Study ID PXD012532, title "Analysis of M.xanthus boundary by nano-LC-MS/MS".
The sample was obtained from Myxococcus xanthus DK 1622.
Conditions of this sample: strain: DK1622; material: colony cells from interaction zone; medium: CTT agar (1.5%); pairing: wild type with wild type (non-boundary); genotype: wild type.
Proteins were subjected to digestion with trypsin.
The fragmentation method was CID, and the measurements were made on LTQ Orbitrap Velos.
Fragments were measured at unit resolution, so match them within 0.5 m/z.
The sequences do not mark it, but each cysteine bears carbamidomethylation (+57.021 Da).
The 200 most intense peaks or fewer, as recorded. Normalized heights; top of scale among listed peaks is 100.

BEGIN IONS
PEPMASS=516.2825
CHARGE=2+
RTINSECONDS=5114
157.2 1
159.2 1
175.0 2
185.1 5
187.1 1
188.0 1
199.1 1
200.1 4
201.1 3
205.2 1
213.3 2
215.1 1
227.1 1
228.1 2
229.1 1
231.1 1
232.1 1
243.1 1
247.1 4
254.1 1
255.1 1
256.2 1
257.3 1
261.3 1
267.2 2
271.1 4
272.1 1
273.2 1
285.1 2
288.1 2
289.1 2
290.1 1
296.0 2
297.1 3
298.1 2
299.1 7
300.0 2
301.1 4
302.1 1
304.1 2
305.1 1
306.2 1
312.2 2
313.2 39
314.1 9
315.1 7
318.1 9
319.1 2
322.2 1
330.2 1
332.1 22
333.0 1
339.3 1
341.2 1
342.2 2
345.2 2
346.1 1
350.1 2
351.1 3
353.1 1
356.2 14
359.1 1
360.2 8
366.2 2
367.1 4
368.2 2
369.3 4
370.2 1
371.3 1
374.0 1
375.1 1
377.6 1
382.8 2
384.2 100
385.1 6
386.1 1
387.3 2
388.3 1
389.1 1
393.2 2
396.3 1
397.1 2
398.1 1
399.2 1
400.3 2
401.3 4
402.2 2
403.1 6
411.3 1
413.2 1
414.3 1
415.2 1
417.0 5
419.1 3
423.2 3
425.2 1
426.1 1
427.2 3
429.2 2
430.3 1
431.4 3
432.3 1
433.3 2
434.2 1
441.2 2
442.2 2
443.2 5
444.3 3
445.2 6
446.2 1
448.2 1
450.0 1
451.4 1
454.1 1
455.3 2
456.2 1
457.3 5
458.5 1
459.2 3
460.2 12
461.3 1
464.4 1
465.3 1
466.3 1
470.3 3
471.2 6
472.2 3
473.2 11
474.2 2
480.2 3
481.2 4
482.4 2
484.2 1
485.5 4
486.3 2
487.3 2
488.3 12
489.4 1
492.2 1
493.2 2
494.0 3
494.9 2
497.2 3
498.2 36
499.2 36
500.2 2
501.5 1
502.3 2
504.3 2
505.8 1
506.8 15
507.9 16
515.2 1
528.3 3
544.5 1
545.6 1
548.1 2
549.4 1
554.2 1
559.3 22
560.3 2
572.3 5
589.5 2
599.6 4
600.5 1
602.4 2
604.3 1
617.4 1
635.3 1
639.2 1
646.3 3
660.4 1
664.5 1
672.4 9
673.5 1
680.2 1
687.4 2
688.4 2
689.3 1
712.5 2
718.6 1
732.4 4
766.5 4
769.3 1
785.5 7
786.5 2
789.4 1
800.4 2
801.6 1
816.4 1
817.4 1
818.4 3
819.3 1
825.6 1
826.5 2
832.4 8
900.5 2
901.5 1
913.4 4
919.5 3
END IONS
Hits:
1. MDLLVDLGR: 0.99
Theoretical neutral mass: 1030.5481 Da; Bonds covered: 8 of 8; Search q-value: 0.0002; Protein: von Willebrand factor type A domain protein (MXAN_0776, Q1DE81); Position in protein: 191-199; Order not fixed by the main ion series: none
Annotation: {"175.0": "y1", "247.1": "b2", "332.1": "a3", "342.2": "b3-H2O", "345.2": "y3", "360.2": "b3", "384.2": "y7-H2O^2", "443.2": "y4-NH3", "460.2": "y4", "461.3": "y4+i", "473.2": "b4", "474.2": "b4+i", "559.3": "y5", "560.3": "y5+i", "572.3": "b5", "672.4": "y6", "673.5": "y6+i", "687.4": "b6", "785.5": "y7", "786.5": "y7+i", "800.4": "b7", "801.6": "b7+i", "900.5": "y8", "901.5": "y8+i"}